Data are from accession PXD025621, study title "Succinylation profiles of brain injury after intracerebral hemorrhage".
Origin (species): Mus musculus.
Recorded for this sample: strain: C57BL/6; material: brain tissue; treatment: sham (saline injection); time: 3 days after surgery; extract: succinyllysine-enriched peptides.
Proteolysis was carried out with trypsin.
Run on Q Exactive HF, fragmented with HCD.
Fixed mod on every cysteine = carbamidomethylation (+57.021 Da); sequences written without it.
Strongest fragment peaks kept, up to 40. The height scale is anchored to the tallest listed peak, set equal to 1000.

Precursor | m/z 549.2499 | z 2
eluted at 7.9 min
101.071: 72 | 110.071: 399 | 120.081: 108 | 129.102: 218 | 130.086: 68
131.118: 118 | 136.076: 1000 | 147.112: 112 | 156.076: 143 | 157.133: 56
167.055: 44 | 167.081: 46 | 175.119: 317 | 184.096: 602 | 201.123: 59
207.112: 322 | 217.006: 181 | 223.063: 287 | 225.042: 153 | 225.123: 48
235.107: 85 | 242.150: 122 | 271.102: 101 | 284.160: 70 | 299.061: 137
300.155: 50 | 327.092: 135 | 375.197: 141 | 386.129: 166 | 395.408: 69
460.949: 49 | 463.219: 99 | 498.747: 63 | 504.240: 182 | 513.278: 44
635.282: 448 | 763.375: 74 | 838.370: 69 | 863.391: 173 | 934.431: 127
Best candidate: YAK(succ)MEAER
Conf.: near certain
Other candidates: none
Calculated monoisotopic mass: 1096.4859 Da; Precursor error: -0.6 ppm; Share of listed intensity explained: 44%; Backbone bonds with an ion: 6 of 7; Protein: Complexin-1 (Cplx1, P63040); Species: Mus musculus; Precursor neutral mass: 1096.485 Da; Order not fixed by the main ion series: A6-E7
Fragment ions:
101.071: 72 = unassigned | 110.071: 399 = unassigned | 120.081: 108 = unassigned | 129.102: 218 = unassigned | 130.086: 68 = unassigned
131.118: 118 = unassigned | 136.076: 1000 = imm Y | 147.112: 112 = unassigned | 156.076: 143 = unassigned | 157.133: 56 = unassigned
167.055: 44 = unassigned | 167.081: 46 = unassigned | 175.119: 317 = y1 | 184.096: 602 = unassigned | 201.123: 59 = unassigned
207.112: 322 = a2 | 217.006: 181 = unassigned | 223.063: 287 = unassigned | 225.042: 153 = unassigned | 225.123: 48 = unassigned
235.107: 85 = b2 | 242.150: 122 = unassigned | 271.102: 101 = unassigned | 284.160: 70 = unassigned | 299.061: 137 = unassigned
300.155: 50 = int(AK(succ)) | 327.092: 135 = unassigned | 375.197: 141 = y3 | 386.129: 166 = unassigned | 395.408: 69 = unassigned
460.949: 49 = unassigned | 463.219: 99 = b3 | 498.747: 63 = unassigned | 504.240: 182 = y4 | 513.278: 44 = unassigned
635.282: 448 = y5 | 763.375: 74 = unassigned | 838.370: 69 = unassigned | 863.391: 173 = y6 | 934.431: 127 = y7